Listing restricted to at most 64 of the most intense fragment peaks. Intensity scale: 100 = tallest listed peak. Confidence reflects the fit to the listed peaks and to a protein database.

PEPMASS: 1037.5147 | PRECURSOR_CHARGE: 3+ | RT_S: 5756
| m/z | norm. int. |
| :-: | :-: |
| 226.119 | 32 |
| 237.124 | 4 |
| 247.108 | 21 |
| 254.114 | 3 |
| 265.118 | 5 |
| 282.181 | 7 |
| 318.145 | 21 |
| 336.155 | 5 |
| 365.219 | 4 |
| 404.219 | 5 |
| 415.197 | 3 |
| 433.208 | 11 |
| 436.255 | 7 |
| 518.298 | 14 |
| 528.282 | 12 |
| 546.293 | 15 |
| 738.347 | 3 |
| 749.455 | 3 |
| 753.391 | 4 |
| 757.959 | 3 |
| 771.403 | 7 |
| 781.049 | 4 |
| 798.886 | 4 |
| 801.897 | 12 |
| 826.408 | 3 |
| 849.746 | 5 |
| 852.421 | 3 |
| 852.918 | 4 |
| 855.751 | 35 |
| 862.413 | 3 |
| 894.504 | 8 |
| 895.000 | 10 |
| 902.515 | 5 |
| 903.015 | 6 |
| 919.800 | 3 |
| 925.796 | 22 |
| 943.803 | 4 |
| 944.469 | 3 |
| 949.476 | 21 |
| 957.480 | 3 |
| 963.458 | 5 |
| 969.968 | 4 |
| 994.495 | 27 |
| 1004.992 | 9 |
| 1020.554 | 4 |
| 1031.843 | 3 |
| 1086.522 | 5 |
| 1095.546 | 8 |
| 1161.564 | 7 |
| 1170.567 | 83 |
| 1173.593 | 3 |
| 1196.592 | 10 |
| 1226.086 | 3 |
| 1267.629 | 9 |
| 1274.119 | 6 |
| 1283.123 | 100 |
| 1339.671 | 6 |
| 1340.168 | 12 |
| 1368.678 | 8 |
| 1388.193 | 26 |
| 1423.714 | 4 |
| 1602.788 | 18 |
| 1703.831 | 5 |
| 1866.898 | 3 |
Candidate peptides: {"YTAPLPQPAYAAYTPHTATTPATTTYGQR": "confident"}
Modifications: none
Chemical formula: C141H208N36O44
Monoisotopic mass: 3109.5145 Da
Precursor mass error: +2.5 ppm
Matched intensity: 82%
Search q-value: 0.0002
Observed mass: 3109.522 Da
Residues the ladder does not order: Y1-T2, P6-Q7, P8-A9, P15-H16, P21-A22, T23-R29
Annotation: 226.119 = int(PQ), 237.124 = a2, 247.108 = b2-H2O, 265.118 = b2, 282.181 = int(APL), 318.145 = b3-H2O, 336.155 = b3, 415.197 = b4-H2O, 433.208 = b4, 436.255 = int(PLPQ), 518.298 = a5, 528.282 = b5-H2O, 546.293 = b5, 753.391 = b7-H2O, 771.403 = b7, 801.897 = y15(2+), 826.408 = y7, 852.421 = y16(2+), 852.918 = y16(2+) isotope, 925.796 = y26(3+), 949.476 = y27(3+), 994.495 = y9, 1004.992 = y19(2+), 1031.843 = p-NH3(3+), 1086.522 = y20(2+), 1095.546 = y10, 1161.564 = y22-H2O(2+), 1170.567 = y22(2+), 1173.593 = b11, 1196.592 = y11, 1226.086 = y23-NH3(2+), 1267.629 = y12, 1274.119 = y24-H2O(2+), 1283.123 = y24(2+), 1339.671 = y25(2+), 1340.168 = y25(2+) isotope, 1368.678 = y13, 1388.193 = y26(2+), 1423.714 = y27(2+), 1602.788 = y15, 1703.831 = y16, 1866.898 = y17

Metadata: Sample origin: Drosophila melanogaster. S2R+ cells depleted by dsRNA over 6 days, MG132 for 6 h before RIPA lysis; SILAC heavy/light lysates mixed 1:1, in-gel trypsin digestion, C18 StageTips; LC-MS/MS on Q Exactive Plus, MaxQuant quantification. Conditions of this sample: strain: S2R+; material: cells; silac mix: Hakai knockdown (heavy) vs lacZ control knockdown (light), forward. Proteolysis: trypsin. Acquired on Q Exactive Plus with HCD.